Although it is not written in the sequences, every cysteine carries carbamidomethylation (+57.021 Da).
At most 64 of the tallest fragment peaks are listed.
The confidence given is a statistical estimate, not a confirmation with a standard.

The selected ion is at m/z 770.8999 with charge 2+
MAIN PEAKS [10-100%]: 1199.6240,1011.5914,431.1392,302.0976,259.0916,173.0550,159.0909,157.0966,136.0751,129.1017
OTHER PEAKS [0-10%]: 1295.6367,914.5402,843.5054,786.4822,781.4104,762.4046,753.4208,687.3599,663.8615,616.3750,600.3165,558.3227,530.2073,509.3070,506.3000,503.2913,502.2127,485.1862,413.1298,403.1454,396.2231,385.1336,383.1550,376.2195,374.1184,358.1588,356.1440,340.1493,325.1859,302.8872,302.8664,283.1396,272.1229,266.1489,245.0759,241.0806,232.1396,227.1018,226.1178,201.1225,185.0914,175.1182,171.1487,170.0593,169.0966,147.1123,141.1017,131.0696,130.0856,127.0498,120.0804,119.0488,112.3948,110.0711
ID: GDEEVPAGGIITGIGR
Match probability: 0.99
Calculated monoisotopic mass: 1539.7893 Da | Error: -2.6 ppm | Intensity explained: 49% | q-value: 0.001 | Protein: Methylcrotonoyl-CoA carboxylase beta chain, mitochondrial (Mccc2, Q3ULD5) | Location: 110-125 | Species: Mus musculus | Measured neutral mass: 1539.785 Da | Stretches of unproven order: G1-D2, G9-I10, T12-I14
Explained peaks:
b2: 173.0550
y1: 175.1182
internal-PAG: 226.1178
y2: 232.1396
internal-PAGG: 283.1396
b3: 302.0976
internal-VPAG: 325.1859
internal-EEV-H2O: 340.1493
internal-EEV: 358.1588
internal-DEE: 374.1184
internal-PAGGI: 396.2231
a4: 403.1454
b4-H2O: 413.1298
b4: 431.1392
a5: 502.2127
y5: 503.2913
y11^2: 506.3000
internal-PAGGII: 509.3070
b5: 530.2073
y6: 616.3750
y8: 786.4822
y9: 843.5054
y10: 914.5402
y11: 1011.5914

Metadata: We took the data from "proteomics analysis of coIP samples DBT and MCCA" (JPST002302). The sample originates from Mus musculus. Experimental condition: treatment: anti-MCCA antibody pull-down. The sample was digested using trypsin. Which instrument and fragmentation? Q Exactive and HCD.